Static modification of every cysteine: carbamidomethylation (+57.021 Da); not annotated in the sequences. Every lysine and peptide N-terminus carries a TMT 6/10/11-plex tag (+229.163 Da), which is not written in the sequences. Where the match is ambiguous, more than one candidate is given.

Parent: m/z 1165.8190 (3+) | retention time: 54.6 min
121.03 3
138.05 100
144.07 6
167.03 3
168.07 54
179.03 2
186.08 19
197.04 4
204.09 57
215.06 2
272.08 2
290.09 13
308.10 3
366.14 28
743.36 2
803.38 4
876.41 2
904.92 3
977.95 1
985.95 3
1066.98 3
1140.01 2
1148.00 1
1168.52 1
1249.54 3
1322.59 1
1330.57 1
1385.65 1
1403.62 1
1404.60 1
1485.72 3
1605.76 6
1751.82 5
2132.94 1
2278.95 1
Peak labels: none made
Call: unknown
Neutral mass: 3494.435 Da

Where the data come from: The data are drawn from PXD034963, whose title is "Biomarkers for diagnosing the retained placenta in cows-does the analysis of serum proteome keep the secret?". The analysed material came from Bos taurus. Recorded for this sample: material: serum; time: 12-24 h after calving; mixed groups: retained placenta and physiologic puerperium samples plus pooled internal standard. The proteins underwent trypsin digestion. Data acquired on Q Exactive.